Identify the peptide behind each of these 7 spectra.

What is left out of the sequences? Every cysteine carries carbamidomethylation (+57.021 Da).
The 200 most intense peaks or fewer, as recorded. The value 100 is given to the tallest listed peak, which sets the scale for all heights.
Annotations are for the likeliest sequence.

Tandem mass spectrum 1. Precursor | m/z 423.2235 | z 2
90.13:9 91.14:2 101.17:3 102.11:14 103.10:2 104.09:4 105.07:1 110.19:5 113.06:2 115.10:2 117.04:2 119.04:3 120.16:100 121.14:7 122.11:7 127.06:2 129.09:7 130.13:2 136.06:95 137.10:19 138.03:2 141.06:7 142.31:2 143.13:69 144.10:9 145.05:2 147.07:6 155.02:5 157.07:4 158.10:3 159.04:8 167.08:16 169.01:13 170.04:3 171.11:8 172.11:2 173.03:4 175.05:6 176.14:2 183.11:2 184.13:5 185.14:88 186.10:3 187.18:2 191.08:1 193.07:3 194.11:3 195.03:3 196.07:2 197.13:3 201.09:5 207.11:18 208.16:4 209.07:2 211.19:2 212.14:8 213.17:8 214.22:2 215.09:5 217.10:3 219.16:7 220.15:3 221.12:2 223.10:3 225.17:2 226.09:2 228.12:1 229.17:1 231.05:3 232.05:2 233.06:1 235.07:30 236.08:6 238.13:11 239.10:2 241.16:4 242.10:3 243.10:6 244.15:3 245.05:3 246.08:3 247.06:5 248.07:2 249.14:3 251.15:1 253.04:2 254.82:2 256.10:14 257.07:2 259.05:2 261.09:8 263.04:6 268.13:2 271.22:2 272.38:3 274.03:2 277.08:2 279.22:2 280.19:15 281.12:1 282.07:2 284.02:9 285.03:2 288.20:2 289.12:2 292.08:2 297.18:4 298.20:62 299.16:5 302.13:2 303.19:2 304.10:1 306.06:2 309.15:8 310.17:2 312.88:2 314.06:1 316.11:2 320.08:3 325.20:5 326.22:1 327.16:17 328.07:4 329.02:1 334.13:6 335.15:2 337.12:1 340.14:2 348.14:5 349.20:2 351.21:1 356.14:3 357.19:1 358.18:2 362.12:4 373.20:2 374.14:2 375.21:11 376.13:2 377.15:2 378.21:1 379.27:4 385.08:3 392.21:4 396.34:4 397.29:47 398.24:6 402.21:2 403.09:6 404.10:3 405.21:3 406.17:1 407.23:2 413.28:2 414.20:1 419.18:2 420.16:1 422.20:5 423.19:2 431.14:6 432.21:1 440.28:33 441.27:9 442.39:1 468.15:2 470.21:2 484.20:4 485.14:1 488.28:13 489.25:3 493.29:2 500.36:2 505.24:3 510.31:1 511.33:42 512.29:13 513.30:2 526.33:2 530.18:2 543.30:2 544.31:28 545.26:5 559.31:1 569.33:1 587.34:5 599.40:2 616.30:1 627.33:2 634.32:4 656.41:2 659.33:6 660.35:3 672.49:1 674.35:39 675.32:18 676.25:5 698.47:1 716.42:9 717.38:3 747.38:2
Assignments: y_1 (185.14); y_2 (298.20); y_3 (397.29); y_4 (544.31); y_5 (659.33); y_6 (716.42); y_1-H2O (167.08); y_2-H2O (280.19); b_2-H2O (169.01); b_3-H2O (284.02); a_1 (102.11); a_2 (159.04); immonium F (120.16); y_3+i (398.24); y_4+i (545.26); y_5+i (660.35); y_6+i (717.38)
Peptide call: EGDFVLR(+10.01)
P(correct): 0.99
Could also be: nothing close
Neutral mass: 844.432 Da

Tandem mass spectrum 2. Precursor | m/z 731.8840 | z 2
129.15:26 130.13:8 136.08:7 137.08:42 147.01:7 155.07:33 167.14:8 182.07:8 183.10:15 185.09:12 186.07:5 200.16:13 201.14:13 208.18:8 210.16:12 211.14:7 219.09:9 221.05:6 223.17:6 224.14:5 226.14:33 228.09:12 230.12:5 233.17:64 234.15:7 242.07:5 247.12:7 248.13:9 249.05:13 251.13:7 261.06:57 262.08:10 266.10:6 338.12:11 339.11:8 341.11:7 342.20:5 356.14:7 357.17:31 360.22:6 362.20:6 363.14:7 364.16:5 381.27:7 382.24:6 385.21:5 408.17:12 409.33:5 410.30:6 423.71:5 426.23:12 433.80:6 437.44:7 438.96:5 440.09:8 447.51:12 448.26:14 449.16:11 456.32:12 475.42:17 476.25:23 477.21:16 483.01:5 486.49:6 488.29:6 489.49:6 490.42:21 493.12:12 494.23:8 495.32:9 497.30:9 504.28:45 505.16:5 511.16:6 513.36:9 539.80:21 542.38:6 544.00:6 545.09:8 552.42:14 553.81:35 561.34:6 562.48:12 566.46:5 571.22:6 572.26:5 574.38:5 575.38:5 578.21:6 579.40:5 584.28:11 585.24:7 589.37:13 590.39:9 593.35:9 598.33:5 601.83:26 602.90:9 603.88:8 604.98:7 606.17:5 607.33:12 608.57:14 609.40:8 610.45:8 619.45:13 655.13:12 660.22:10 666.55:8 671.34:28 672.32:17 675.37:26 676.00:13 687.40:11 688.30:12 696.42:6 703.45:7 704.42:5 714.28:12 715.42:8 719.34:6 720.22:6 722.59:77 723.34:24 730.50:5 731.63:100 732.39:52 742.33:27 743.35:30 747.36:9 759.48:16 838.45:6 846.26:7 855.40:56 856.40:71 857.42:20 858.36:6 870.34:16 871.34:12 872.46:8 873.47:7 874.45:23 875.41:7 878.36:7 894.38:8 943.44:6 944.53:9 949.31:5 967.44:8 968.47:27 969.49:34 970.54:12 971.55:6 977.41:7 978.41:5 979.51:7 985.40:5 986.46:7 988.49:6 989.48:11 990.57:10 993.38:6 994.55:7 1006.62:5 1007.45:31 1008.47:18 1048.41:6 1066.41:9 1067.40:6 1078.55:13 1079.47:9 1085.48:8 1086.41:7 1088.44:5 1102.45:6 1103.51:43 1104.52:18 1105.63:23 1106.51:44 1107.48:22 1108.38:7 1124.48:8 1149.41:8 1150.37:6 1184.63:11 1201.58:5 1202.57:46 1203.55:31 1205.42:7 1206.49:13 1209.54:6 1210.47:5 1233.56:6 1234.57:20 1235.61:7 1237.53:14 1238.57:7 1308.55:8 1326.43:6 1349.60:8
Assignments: y_1 (155.07); y_2 (226.14); y_3 (357.17); y_5 (593.35); y_6 (759.48); y_7 (874.45); y_8 (989.48); y_9 (1103.51); y_9(2+) (552.42); y_10 (1202.57); y_10(2+) (601.83); y_11 (1349.60); y_11(2+) (675.37); b_2 (261.06); b_3 (360.22); b_5 (589.37); b_7 (870.34); b_8 (1007.45); b_8(2+) (504.28); b_9 (1106.51); b_9(2+) (553.81); b_10 (1237.53); b_11 (1308.55); y_1-H2O (137.08); y_9-H2O (1085.48); b_5-H2O (571.22); b_9-H2O (1088.44); a_2 (233.17); y_4 or b_4-H2O (456.32); y_8(2+) or b_8-H2O(2+) (495.32); precursor-H2O(2+) (722.59); y_7+i (875.41); b_8+i (1008.47); y_9+i (1104.52); b_9+i (1107.48); y_10+i (1203.55); b_10+i (1238.57)
Peptide call: IFVNDDR(+10.01)HVMAK(+8.01)
P(correct): 0.99
Could also be: nothing close
Neutral mass: 1461.753 Da

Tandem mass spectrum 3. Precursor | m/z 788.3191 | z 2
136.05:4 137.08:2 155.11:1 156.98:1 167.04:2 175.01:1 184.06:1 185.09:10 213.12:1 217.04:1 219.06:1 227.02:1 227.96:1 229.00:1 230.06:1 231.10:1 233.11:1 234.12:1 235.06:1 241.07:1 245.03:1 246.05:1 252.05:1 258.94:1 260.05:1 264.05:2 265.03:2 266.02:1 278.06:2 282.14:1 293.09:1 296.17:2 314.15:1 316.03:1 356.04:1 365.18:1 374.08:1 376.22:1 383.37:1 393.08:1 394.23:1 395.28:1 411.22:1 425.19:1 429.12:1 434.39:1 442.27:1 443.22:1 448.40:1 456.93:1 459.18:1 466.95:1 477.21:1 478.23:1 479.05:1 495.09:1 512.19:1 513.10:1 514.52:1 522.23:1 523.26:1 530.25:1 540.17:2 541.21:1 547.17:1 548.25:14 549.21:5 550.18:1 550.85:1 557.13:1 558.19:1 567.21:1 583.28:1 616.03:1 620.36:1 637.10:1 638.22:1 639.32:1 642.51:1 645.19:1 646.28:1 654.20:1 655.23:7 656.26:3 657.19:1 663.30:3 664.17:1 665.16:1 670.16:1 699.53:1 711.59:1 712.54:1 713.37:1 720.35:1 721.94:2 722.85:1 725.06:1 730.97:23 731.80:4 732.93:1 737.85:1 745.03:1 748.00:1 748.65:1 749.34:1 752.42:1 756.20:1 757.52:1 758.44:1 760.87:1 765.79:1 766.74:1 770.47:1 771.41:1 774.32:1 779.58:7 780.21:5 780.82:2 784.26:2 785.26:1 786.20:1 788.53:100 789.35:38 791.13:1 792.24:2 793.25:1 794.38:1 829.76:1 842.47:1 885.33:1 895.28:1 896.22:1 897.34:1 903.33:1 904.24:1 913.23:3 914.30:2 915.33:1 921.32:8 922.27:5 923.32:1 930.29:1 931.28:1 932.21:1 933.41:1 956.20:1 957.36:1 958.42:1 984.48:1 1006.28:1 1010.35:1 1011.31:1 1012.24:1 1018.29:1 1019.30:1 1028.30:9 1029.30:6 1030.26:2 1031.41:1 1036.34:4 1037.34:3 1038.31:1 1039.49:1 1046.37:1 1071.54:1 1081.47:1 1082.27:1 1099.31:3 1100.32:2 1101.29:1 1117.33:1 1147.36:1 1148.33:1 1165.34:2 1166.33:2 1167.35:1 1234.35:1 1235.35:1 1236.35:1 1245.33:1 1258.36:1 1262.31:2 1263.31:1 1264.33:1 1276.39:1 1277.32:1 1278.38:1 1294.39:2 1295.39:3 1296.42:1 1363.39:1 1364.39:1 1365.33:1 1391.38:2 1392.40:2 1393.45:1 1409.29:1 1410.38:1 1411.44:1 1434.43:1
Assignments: y_1 (185.09); y_2 (314.15); y_3 (477.21); y_4 (548.25); y_5 (663.30); y_6 (792.24); y_7 (921.32); y_8 (1036.34); y_9 (1165.34); y_10 (1294.39); y_11(2+) (730.97); b_2 (282.14); b_3 (411.22); b_4 (540.17); b_5 (655.23); b_6 (784.26); b_7 (913.23); b_8 (1028.30); b_9 (1099.31); b_11 (1391.38); y_1-H2O (167.04); y_2-H2O (296.17); y_3-H2O (459.18); y_4-H2O (530.25); y_5-H2O (645.19); y_7-H2O (903.33); y_8-NH3 (1019.30); y_9-H2O (1147.36); y_10-H2O (1276.39); y_11-H2O(2+) (721.94); b_2-H2O (264.05); b_2-NH3 (265.03); b_3-H2O (393.08); b_4-H2O (522.23); b_5-NH3 (638.22); b_8-H2O (1010.35); a_4 (512.19); precursor-H2O(2+) (779.58); precursor-NH3(2+) (780.21); immonium Y (136.05); b_3-H2O+i (394.23); y_3+i (478.23); b_4-H2O+i (523.26); b_4+i (541.21); y_4+i (549.21); b_5-NH3+i (639.32); b_5+i (656.26); y_5+i (664.17); b_6+i (785.26); y_6+i (793.25); b_7+i (914.30); y_7+i (922.27); b_8+i (1029.30); y_8+i (1037.34); b_9+i (1100.32)
Peptide call: DR(+10.01)EEDEEDAYER(+10.01)
P(correct): 0.99
Could also be: nothing close
Neutral mass: 1574.624 Da

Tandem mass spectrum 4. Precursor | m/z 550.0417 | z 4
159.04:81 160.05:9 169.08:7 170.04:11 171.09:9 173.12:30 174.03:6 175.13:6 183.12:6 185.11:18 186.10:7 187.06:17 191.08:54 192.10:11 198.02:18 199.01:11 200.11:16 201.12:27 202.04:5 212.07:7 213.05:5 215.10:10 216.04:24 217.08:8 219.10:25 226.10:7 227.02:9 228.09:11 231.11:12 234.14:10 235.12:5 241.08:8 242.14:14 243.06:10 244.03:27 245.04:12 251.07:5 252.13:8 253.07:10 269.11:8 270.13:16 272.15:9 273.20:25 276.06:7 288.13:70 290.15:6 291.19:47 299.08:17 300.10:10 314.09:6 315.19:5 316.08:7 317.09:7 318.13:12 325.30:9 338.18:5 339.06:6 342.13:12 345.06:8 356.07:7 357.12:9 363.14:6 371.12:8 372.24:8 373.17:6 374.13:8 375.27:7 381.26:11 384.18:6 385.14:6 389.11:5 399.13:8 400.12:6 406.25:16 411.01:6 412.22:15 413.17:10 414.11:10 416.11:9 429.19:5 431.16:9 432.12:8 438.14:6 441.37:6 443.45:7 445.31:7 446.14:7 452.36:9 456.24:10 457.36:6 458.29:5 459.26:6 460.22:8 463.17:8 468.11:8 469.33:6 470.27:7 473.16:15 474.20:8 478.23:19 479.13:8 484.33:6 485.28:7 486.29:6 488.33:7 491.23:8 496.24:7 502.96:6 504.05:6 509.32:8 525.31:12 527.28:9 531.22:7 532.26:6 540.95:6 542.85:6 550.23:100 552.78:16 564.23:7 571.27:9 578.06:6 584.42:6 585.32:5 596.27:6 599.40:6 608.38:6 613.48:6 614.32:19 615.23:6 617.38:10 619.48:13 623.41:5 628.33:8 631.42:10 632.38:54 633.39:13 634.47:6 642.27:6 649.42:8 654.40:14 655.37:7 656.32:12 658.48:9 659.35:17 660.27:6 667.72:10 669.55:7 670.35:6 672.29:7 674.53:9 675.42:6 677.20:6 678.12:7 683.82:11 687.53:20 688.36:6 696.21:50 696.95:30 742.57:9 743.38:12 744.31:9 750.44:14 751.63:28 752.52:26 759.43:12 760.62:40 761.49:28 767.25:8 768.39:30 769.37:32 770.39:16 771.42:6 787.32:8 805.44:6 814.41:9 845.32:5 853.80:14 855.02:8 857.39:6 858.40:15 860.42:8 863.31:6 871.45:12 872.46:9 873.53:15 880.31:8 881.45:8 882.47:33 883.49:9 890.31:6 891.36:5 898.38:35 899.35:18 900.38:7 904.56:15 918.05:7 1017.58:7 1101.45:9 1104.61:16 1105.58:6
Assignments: y_2 (291.19); y_3 (406.25); y_5 (632.38); y_6 (768.39); y_7 (904.56); y_8 (1017.58); y_9 (1104.61); y_10(2+) (617.38); y_12(2+) (696.21); y_15(2+) (882.47); y_16(2+) (918.05); b_2 (219.10); b_3 (276.06); b_4 (363.14); b_6 (491.23); b_7 (677.20); b_9 (863.31); y_2-H2O (273.20); b_2-H2O (201.12); a_2 (191.08); immonium W (159.04); y_5+i (633.39); y_9+i (1105.58)
Peptide call: FAGSAGWEGTESLK(+8.01)K(+8.01)PEDK(+8.01)K(+8.01)
P(correct): 0.99
Could also be: nothing close
Neutral mass: 2196.138 Da

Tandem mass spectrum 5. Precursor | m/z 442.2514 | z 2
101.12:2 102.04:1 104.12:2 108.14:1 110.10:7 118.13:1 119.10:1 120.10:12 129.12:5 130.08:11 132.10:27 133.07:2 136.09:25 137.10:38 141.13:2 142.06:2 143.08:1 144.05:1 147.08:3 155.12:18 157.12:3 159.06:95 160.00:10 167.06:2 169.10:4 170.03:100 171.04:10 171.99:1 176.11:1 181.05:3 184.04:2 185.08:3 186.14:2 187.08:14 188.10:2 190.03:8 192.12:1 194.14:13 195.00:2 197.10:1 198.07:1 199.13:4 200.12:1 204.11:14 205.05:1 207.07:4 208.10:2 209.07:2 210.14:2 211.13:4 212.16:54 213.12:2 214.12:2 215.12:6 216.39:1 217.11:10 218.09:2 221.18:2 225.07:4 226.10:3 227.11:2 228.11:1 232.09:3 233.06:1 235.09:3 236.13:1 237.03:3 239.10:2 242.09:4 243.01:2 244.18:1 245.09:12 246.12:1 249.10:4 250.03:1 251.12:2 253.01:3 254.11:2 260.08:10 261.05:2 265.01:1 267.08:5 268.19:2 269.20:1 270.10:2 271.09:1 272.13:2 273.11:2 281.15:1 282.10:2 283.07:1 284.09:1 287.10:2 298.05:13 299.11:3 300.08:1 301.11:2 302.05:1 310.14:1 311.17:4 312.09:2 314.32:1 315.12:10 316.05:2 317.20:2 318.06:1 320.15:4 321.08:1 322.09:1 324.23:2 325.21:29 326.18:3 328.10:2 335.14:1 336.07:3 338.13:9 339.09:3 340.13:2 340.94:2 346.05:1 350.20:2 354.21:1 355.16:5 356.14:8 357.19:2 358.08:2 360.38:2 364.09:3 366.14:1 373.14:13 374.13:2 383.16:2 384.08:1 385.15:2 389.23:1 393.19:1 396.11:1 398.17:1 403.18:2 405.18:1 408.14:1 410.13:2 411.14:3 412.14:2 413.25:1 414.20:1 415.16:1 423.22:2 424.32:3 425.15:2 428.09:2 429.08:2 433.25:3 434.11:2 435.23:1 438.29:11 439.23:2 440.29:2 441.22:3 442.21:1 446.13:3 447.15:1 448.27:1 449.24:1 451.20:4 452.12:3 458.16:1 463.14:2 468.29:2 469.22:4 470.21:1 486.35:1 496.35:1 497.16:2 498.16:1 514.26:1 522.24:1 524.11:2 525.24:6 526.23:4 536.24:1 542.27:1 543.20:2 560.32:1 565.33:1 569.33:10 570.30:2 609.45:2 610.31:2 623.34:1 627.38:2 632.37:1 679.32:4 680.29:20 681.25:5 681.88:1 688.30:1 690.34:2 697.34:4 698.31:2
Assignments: y_1 (155.12); y_2 (212.16); y_3 (325.21); y_4 (438.29); y_5 (569.33); b_2 (315.12); b_3 (446.13); y_1-H2O (137.10); y_2-H2O (194.14); b_2-NH3 (298.05); b_3-NH3 (429.08); y_4+i (439.23); b_3+i (447.15); y_5+i (570.30)
Peptide call: WQMLIGK(+8.01)
P(correct): 0.99
Could also be: nothing close
Neutral mass: 882.488 Da

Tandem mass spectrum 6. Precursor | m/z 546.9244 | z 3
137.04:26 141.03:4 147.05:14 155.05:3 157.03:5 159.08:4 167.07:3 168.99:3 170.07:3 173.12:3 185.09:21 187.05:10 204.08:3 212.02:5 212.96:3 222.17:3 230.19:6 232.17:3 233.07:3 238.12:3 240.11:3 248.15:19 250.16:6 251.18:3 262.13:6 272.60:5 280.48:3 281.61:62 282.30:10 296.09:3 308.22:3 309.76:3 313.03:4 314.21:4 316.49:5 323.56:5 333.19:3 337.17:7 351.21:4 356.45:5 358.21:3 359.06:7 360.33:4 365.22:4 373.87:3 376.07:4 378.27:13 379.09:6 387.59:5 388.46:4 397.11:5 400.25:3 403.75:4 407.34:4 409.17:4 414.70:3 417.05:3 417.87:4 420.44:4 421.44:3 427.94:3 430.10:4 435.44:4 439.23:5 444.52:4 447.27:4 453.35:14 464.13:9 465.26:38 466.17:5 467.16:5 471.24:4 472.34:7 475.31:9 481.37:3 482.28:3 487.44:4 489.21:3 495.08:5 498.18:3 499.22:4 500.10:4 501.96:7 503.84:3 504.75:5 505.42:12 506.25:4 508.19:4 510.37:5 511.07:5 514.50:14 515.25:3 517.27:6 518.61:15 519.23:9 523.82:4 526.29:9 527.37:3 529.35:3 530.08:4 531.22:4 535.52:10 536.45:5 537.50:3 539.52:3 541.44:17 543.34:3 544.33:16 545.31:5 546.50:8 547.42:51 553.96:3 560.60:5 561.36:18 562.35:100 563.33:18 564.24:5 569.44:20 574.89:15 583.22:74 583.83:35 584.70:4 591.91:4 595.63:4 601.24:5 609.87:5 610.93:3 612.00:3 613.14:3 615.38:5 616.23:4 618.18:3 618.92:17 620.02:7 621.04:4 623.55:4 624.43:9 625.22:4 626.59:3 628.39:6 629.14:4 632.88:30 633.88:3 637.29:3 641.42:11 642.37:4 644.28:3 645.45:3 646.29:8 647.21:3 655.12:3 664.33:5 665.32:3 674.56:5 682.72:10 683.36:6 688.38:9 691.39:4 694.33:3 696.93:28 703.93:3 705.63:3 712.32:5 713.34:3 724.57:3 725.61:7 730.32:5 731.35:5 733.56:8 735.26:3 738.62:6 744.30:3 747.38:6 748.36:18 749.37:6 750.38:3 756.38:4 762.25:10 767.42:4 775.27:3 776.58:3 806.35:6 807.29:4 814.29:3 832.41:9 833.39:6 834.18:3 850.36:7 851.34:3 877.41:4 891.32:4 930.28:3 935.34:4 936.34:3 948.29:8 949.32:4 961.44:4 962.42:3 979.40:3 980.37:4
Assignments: y_1 (185.09); y_3 (378.27); y_4 (465.26); y_5 (562.35); y_5(2+) (281.61); y_6 (691.39); y_7 (748.36); y_8 (877.41); y_10(2+) (561.36); y_12(3+) (464.13); b_2 (250.16); b_3 (351.21); b_6 (762.25); b_7 (891.32); y_5-H2O (544.33); y_12-H3PO4(2+) (646.29); b_6-H3PO4 (664.33); precursor-H3PO4(3+) (514.50); y_4+i (466.17); y_5+i (563.33); y_7+i (749.37)
Peptide call: K(+8.01)LTS(+79.97)DEEGEPSGK(+8.01)R(+10.01)
P(correct): 0.90
Could also be: K(+8.01)LT(+79.97)SDEEGEPSGK(+8.01)R(+10.01) (0.05)
The fragments leave the site open.
Neutral mass: 1637.751 Da

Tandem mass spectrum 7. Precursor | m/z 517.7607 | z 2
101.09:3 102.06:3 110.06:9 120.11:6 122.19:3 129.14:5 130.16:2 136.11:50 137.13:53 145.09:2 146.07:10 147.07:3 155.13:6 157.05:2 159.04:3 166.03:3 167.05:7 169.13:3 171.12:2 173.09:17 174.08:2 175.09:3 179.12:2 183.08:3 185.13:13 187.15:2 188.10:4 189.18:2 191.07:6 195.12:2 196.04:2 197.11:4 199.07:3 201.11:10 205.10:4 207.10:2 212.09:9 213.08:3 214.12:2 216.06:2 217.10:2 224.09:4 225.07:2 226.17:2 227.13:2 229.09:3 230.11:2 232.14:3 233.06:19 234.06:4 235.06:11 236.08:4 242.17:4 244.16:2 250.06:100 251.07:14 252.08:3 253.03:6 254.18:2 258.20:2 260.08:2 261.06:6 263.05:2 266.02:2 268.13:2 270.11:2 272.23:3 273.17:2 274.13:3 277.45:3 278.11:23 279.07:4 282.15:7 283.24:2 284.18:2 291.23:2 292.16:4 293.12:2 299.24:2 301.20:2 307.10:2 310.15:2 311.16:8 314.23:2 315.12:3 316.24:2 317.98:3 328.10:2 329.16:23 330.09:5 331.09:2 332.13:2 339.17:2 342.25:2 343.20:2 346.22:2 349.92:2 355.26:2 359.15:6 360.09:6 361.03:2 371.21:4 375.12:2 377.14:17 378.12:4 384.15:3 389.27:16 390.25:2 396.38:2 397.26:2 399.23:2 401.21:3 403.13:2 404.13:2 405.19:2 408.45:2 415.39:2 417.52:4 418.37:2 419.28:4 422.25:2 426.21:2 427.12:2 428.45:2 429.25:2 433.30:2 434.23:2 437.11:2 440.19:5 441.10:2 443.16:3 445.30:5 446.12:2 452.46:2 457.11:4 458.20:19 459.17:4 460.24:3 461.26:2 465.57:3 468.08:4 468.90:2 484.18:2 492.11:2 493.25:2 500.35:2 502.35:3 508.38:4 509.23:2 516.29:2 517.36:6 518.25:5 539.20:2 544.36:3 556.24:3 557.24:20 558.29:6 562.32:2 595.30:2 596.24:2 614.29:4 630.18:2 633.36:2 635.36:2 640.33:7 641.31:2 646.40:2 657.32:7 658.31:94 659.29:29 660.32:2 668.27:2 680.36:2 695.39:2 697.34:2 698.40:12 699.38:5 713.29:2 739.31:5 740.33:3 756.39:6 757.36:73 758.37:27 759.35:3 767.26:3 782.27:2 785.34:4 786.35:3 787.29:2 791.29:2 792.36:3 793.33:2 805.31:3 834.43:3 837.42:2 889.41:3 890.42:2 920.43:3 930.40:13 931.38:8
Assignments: y_1 (185.13); y_2 (242.17); y_3 (329.16); y_4 (458.20); y_5 (557.24); y_6 (658.31); y_7 (757.36); y_8 (920.43); b_2 (278.11); b_3 (377.14); y_3-H2O (311.16); y_4-H2O (440.19); y_6-H2O (640.33); b_2-NH3 (261.06); b_3-H2O (359.15); b_3-NH3 (360.09); a_2 (250.06); immonium Y (136.11); b_3-NH3+i (361.03); b_3+i (378.12); y_4+i (459.17); y_5+i (558.29); y_6+i (659.29); y_7+i (758.37)
Peptide call: NYVTVESGR(+10.01)
P(correct): 0.99
Could also be: nothing close
Neutral mass: 1033.507 Da

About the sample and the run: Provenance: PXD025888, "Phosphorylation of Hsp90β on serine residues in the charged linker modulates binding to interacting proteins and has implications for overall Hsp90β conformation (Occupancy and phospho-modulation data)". The sample analysed here came from Homo sapiens. These spectra were measured on Orbitrap Fusion. Expect fragment mass errors of up to 0.5 m/z.